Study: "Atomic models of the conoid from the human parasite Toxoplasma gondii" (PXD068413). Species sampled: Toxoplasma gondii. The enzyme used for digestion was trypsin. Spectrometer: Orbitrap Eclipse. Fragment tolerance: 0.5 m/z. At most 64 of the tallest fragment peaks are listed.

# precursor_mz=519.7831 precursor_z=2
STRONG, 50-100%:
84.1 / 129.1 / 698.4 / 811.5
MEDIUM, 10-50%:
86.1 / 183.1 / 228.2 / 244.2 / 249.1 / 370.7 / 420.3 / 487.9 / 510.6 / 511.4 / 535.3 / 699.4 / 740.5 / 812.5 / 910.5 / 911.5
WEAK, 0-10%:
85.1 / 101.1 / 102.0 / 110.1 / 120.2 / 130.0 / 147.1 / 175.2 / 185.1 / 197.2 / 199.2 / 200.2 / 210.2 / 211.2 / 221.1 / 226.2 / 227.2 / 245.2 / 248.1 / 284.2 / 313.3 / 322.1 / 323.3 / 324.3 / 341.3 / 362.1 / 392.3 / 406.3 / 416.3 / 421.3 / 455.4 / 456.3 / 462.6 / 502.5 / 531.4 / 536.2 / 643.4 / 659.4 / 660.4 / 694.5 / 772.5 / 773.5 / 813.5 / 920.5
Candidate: KVIYDASSR [firm, 99%]
PTMs: none | Molecular formula: C45H75N13O15 | Monoisotopic mass: 1037.5506 Da | Mass error: +1.0 ppm | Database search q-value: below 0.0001 | Source protein: Uncharacterized protein (TGME49_234250, S8ETW5) | Order not fixed by the main ion series: A6-S8
Labelled peaks: 86.1 (Imm-L/I), 101.1 (a1), 175.2 (y1), 200.2 (a2), 210.2 (b2-H2O), 211.2 (b2-NH3), 228.2 (b2), 244.2 (y2-H2O), 313.3 (a3), 323.3 (b3-H2O), 341.3 (b3), 406.3 (y7++), 420.3 (y4), 421.3 (y4 isotope), 535.3 (y5), 536.2 (y5 isotope), 698.4 (y6), 699.4 (y6 isotope), 811.5 (y7), 812.5 (y7 isotope), 910.5 (y8), 911.5 (y8 isotope)